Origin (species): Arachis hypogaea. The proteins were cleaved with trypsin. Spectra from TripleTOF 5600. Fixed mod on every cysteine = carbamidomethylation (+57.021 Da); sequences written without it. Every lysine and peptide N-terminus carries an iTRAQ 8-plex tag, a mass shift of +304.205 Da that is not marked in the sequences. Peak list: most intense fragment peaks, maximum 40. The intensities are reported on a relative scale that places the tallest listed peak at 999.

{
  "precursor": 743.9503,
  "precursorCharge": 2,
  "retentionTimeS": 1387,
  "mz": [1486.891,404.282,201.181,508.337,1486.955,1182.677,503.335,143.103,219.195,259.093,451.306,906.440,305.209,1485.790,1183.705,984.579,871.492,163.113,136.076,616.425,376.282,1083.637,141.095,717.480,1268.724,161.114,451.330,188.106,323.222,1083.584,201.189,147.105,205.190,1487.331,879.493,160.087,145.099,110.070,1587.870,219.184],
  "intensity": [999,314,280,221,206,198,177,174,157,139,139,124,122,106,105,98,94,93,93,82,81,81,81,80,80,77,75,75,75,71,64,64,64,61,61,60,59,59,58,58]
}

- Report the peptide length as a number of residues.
  Number of residues: 8.

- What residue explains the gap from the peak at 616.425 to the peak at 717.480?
  It works out to 101.055, which fits threonine (T) (residue mass 101.048).

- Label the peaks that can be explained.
  y2 (508.34) | y5 (871.49) | y6 (984.58) | y7 (1083.64) | b1 (404.28) | b3 (616.43) | b4 (717.48) | a1 (376.28)

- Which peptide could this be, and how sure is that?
  VVLTFDGK (almost certain)

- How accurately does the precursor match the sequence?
  Calculation gives m/z 743.9581, hence an error of -10.5 ppm.